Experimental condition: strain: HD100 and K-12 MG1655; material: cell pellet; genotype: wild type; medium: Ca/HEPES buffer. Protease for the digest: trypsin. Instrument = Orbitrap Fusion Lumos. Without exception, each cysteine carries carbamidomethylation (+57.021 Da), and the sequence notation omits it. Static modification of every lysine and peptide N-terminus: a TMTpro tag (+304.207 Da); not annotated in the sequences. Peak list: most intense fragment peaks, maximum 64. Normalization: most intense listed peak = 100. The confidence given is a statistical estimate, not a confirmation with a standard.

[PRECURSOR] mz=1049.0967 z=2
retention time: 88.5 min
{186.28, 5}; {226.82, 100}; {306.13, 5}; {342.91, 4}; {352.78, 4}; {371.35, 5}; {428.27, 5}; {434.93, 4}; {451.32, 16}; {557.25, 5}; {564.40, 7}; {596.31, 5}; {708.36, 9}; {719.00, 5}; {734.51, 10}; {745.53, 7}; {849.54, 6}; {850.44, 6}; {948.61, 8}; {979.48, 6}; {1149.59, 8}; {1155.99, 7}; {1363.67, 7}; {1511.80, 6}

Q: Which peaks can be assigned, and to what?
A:
| m/z | ion |
|---|---|
| 451.32 | y1 |
| 564.40 | y2 |
| 734.51 | y4 |
| 849.54 | y5 |
| 948.61 | y6 |
| 708.36 | b4 |
| 850.44 | b6 |
| 979.48 | b7 |
| 1149.59 | b9 |
| 1363.67 | b11 |

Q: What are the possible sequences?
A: SGMQAAEAVVDGLIK [confident]

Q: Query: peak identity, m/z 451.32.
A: The peak at m/z 451.32 is y1: the last residue (K), charge 1+.

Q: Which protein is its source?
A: Electron transfer flavoprotein-ubiquinone oxidoreductase (etf-QO, Q6MPB3), residues 363 to 377.

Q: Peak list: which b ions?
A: b4, b6, b7, b9 and b11.

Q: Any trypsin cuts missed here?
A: None.